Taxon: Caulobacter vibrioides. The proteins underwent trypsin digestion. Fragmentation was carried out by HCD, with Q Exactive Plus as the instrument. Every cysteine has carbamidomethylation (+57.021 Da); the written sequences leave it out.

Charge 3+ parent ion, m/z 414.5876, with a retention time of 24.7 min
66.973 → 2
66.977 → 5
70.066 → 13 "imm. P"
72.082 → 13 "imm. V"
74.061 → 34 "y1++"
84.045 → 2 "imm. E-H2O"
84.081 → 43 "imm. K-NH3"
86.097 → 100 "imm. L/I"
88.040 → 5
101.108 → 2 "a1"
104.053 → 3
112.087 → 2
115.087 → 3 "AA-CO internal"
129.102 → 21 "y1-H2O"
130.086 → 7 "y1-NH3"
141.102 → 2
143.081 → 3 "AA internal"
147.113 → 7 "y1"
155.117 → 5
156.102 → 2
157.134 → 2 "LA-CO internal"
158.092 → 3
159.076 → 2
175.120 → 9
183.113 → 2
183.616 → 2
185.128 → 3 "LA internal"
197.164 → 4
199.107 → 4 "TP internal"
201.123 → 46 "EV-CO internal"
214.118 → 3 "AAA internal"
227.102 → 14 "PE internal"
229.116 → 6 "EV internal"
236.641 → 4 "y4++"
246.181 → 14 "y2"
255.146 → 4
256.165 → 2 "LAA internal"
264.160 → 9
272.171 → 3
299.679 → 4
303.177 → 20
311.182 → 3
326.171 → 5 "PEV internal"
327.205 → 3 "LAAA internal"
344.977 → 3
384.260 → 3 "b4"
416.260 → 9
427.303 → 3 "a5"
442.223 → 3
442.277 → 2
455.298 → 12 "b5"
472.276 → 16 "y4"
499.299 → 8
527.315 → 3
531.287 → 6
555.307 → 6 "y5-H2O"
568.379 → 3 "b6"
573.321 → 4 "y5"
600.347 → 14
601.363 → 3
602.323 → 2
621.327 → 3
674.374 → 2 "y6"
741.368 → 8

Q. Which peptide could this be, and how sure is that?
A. KLAAALTTPEVK
Chance of being right: 0.99
Other possibilities: none close

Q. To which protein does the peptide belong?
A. Lipoprotein (CCNA_02747, A0A0H3CD03), residues 244 to 255.

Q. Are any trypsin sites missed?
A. 1 altogether: after K1.

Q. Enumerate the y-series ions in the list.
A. y1, y2, y4, y5 and y6.